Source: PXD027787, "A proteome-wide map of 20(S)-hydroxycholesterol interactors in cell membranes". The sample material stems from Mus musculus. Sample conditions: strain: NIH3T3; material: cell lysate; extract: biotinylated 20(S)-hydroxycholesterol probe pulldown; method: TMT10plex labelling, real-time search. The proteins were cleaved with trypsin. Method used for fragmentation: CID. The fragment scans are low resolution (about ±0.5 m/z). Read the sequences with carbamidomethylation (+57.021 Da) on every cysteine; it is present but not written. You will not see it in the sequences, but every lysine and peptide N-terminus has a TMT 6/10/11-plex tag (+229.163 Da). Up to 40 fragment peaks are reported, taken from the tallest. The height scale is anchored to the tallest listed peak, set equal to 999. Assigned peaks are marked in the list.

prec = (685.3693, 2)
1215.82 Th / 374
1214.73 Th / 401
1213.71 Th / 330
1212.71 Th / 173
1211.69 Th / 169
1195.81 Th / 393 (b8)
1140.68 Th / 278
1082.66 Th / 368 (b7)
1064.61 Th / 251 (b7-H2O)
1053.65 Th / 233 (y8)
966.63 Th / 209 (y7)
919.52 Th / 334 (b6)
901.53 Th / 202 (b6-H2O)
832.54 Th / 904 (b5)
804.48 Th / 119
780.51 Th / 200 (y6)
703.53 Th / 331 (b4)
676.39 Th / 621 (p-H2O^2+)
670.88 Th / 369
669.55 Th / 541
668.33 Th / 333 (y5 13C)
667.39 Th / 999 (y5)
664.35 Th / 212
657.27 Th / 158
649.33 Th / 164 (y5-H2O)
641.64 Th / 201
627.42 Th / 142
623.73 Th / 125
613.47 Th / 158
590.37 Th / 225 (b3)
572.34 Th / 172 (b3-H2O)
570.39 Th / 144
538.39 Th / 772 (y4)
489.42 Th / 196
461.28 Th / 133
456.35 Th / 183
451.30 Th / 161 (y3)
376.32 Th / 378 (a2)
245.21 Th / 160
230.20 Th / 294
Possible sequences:
  SSWLESYLR, 99%
Modifications: only the fixed ones | Elemental formula: C60[13C]4H97N14[15N]O18 | Calculated mass: 1368.7241 Da | Bonds covered: 8 of 8 | Source protein: Prostacyclin synthase (Ptgis, O35074) | Protein positions: 254-262 | Organism: Mus musculus | Precursor neutral mass: 1368.724 Da